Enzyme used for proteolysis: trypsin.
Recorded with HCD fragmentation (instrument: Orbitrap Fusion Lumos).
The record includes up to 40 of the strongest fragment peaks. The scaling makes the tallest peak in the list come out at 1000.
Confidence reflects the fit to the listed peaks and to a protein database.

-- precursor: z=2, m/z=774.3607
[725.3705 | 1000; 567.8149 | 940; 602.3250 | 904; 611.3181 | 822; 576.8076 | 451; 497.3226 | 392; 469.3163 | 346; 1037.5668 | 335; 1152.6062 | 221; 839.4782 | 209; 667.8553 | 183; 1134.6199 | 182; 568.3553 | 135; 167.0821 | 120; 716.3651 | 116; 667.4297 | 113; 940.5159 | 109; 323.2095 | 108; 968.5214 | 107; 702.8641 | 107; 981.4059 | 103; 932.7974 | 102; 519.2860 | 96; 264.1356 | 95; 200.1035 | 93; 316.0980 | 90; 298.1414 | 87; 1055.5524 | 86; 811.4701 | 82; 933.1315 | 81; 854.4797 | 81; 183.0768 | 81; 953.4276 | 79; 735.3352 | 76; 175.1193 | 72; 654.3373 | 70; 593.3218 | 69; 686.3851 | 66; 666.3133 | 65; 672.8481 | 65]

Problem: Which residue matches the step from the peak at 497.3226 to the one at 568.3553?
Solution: Observed difference: 71.0327. Matching residue: alanine (A). Residue mass: 71.0371.

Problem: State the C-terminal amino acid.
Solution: Arginine, R.

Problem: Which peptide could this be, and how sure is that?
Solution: DLS[Phospho]PSEGDVAPPKR
Estimated probability: 0.99

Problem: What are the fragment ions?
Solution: y1 at 175.1193 | b3-H3PO4 at 298.1414 | int PPK at 323.2095 | y4 at 497.3226 | y5 at 568.3553 | y11²⁺ at 576.8076 | y12-H3PO4²⁺ at 611.3181 | y6 at 667.4297 | y13-H3PO4²⁺ at 667.8553 | prec-H3PO4²⁺ at 725.3705 | y8 at 839.4782 | b10-H3PO4 at 953.4276 | y9 at 968.5214 | y10 at 1055.5524 | y11 at 1152.6062

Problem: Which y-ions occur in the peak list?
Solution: y1, y4, y5, y6, y8, y9, y10 and y11.

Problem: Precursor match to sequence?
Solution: The mass error is +2.6 ppm, as the calculated m/z is 774.3587.

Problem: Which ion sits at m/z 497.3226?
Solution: The peak at m/z 497.3226 is the ion y4, which here means the last 4 residues (PPKR), charge 1+.